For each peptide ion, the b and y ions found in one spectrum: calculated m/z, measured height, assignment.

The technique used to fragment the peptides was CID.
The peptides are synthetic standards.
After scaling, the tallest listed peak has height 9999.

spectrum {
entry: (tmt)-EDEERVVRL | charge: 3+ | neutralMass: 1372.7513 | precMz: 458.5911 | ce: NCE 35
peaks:
288.203 [244] [y2];
321.724 [1708] [y5 2+];
359.213 [732] [b1];
386.245 [9999] [y6 2+];
387.271 [4633] [y3];
444.717 [1219] [b5 2+];
450.767 [4633] [y7 2+];
474.240 [4145] [b2];
486.340 [1219] [y4];
494.251 [244] [b6 2+];
508.280 [732] [y8 2+];
543.785 [732] [b7 2+];
603.282 [5610] [b3];
621.836 [488] [b8 2+];
732.325 [244] [b4]
}

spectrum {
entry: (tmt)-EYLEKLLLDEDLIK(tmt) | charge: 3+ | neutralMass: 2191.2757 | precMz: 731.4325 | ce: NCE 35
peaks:
301.726 [200] [y3 2+];
359.213 [200] [b1];
376.276 [7402] [y1];
446.753 [100] [b5 2+];
481.274 [400] [y6 2+];
489.360 [7299] [y2];
503.295 [1400] [b6 2+];
537.816 [500] [y7 2+];
559.837 [3100] [b7 2+];
594.358 [400] [y8 2+];
602.444 [2700] [y3];
616.379 [3200] [b8 2+];
635.360 [200] [b3];
650.900 [400] [y9 2+];
673.892 [1999] [b9 2+];
714.947 [700] [y10 2+];
717.471 [2500] [y4];
738.413 [600] [b10 2+];
764.403 [300] [b4];
779.469 [100] [y11 2+];
795.927 [7900] [b11 2+];
846.513 [1000] [y5];
852.469 [9999] [b12 2+];
892.498 [500] [b5];
909.011 [5800] [b13 2+];
917.542 [200] [y13 2+];
961.540 [2500] [y6];
1005.582 [600] [b6];
1074.624 [1800] [y7];
1118.666 [1000] [b7];
1187.708 [300] [y8];
1231.750 [500] [b8];
1346.777 [200] [b9]
}

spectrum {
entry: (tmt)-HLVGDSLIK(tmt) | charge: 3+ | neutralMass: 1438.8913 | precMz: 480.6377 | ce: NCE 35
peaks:
245.184 [500] [y2 2+];
290.194 [300] [b3 2+];
301.726 [200] [y3 2+];
318.705 [200] [b4 2+];
345.242 [300] [y4 2+];
367.229 [9301] [b1];
376.276 [9999] [y1];
402.755 [1500] [y5 2+];
419.735 [4599] [b6 2+];
431.266 [600] [y6 2+];
489.360 [9301] [y2];
532.819 [4799] [b8 2+];
579.382 [1300] [b3];
602.444 [1500] [y3];
636.403 [100] [b4];
689.476 [200] [y4];
751.430 [300] [b5];
804.503 [2800] [y5];
838.462 [400] [b6];
861.524 [200] [y6];
951.546 [500] [b7]
}

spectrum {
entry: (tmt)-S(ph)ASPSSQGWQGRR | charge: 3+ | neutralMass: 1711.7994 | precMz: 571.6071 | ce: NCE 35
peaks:
175.119 [1400] [y1];
194.624 [200] [y3 2+];
258.654 [200] [y4 2+];
331.220 [200] [y2];
351.693 [300] [y5 2+];
380.204 [2500] [y6 2+];
388.242 [1000] [y3];
397.169 [1700] [b1];
444.233 [800] [y7 2+];
468.206 [1100] [b2];
487.749 [1300] [y8 2+];
516.300 [1100] [y4];
531.265 [800] [y9 2+];
555.238 [2199] [b3];
579.792 [5600] [y10 2+];
623.308 [3401] [y11 2+];
652.290 [300] [b4];
658.826 [9999] [y12 2+];
702.379 [800] [y5];
739.323 [1100] [b5];
759.401 [500] [y6];
769.851 [2900] [b12 2+];
826.355 [100] [b6];
954.413 [100] [b7];
1011.435 [800] [b8]
}

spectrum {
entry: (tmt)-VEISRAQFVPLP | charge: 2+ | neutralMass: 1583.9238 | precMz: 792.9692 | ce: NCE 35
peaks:
326.207 [300] [y3];
329.239 [400] [b1];
458.281 [400] [b2];
507.301 [300] [b7 2+];
571.365 [200] [b3];
572.344 [200] [y5];
580.835 [1500] [b8 2+];
628.854 [100] [y11 2+];
630.369 [3999] [b9 2+];
658.397 [300] [b4];
678.896 [3501] [b10 2+];
735.438 [9999] [b11 2+];
771.440 [300] [y7];
814.498 [100] [b5];
1013.594 [300] [b7];
1014.573 [300] [y9];
1127.657 [400] [y10];
1160.662 [400] [b8];
1256.700 [400] [y11];
1259.731 [2900] [b9];
1469.868 [200] [b11]
}

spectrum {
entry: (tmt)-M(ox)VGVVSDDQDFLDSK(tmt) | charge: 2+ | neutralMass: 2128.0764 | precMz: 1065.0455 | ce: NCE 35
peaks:
376.276 [1000] [y1];
377.206 [1000] [b1];
463.308 [9999] [y2];
476.274 [500] [b2];
533.295 [200] [b3];
541.290 [200] [y7 2+];
578.335 [1100] [y3];
632.364 [1600] [b4];
691.419 [500] [y4];
699.833 [100] [y10 2+];
731.432 [2300] [b5];
749.367 [100] [y11 2+];
798.901 [100] [y12 2+];
818.464 [600] [b6];
827.412 [200] [y13 2+];
838.487 [7797] [y5];
933.491 [2500] [b7];
953.514 [1100] [y6];
1048.518 [2800] [b8];
1081.573 [2900] [y7];
1176.577 [300] [b9];
1196.600 [5800] [y8];
1291.604 [2500] [b10];
1311.627 [800] [y9];
1398.659 [3401] [y10];
1438.672 [200] [b11];
1497.727 [1899] [y11];
1551.756 [300] [b12];
1596.795 [100] [y12];
1653.817 [1800] [y13];
1666.783 [3000] [b13];
1752.885 [700] [y14];
1753.815 [900] [b14]
}

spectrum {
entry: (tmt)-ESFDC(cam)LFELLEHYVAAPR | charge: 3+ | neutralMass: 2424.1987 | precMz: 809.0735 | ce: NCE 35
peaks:
257.161 [100] [y5 2+];
272.172 [1100] [y2];
343.209 [2400] [y3];
359.213 [500] [b1];
407.222 [2800] [y7 2+];
414.246 [3200] [y4];
446.245 [2400] [b2];
471.743 [800] [y8 2+];
513.314 [5600] [y5];
528.285 [700] [y9 2+];
584.827 [1800] [y10 2+];
593.313 [1000] [b3];
649.349 [1600] [y11 2+];
676.378 [7997] [y6];
708.340 [3501] [b4];
722.883 [3701] [y12 2+];
779.425 [3701] [y13 2+];
813.437 [4399] [y7];
859.440 [2900] [y14 2+];
868.371 [2700] [b5];
875.421 [7099] [b12 2+];
916.954 [300] [y15 2+];
942.479 [9301] [y8];
956.953 [6098] [b13 2+];
981.455 [9999] [b6];
990.488 [200] [y16 2+];
1006.487 [5497] [b14 2+];
1034.004 [900] [y17 2+];
1042.006 [6699] [b15 2+];
1055.563 [4599] [y9];
1077.524 [5297] [b16 2+];
1126.051 [300] [b17 2+];
1128.523 [1899] [b7];
1168.647 [1899] [y10];
1257.566 [4399] [b8];
1297.690 [1600] [y11];
1370.650 [2300] [b9];
1444.758 [800] [y12];
1483.734 [1200] [b10];
1612.777 [2300] [b11]
}

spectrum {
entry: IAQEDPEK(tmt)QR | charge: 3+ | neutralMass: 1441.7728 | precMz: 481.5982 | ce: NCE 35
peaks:
175.119 [100] [y1];
185.128 [1100] [b2];
303.178 [300] [y2];
313.187 [1000] [b3];
330.721 [200] [y3 2+];
442.230 [700] [b4];
443.769 [9999] [y5 2+];
501.283 [1700] [y6 2+];
557.257 [2199] [b5];
565.804 [6298] [y7 2+];
570.809 [200] [b8 2+];
629.833 [8998] [y8 2+];
634.838 [200] [b9 2+];
665.352 [5400] [y9 2+]
}

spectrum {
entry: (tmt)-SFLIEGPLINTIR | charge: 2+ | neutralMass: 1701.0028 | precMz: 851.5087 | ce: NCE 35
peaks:
288.203 [200] [y2];
317.202 [1300] [b1];
389.251 [300] [y3];
464.271 [3501] [b2];
503.294 [600] [y4];
577.355 [6498] [b3];
616.378 [500] [y5];
690.439 [5097] [b4];
729.462 [200] [y6];
819.481 [8500] [b5];
826.515 [2400] [y7];
876.503 [2400] [b6];
883.536 [9999] [y8];
973.556 [100] [b7];
1012.579 [6498] [y9];
1086.640 [1800] [b8];
1125.663 [4499] [y10];
1199.724 [1200] [b9];
1238.747 [2400] [y11];
1313.767 [400] [b10];
1385.815 [1400] [y12];
1414.814 [200] [b11];
1527.898 [400] [b12]
}

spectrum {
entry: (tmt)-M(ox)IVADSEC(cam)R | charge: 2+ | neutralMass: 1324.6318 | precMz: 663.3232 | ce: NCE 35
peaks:
335.150 [4545] [y2];
551.224 [9999] [y4];
775.422 [5454] [b5];
836.357 [909] [y7];
949.441 [909] [y8];
991.497 [2727] [b7]
}

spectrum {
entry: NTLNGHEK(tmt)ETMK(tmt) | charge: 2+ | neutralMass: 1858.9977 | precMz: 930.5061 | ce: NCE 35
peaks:
329.182 [2099] [b3];
376.276 [8598] [y1];
443.225 [500] [b4];
562.307 [200] [b8 2+];
626.828 [200] [b9 2+];
637.305 [200] [b6];
680.887 [200] [y7 2+];
709.397 [500] [y8 2+];
737.406 [200] [y4];
742.872 [3501] [b11 2+];
766.348 [9999] [b7];
822.961 [400] [y10 2+];
873.485 [1800] [y11 2+];
1094.664 [8500] [y5];
1223.707 [800] [y6];
1252.648 [500] [b9];
1484.736 [3999] [b11];
1531.830 [600] [y9]
}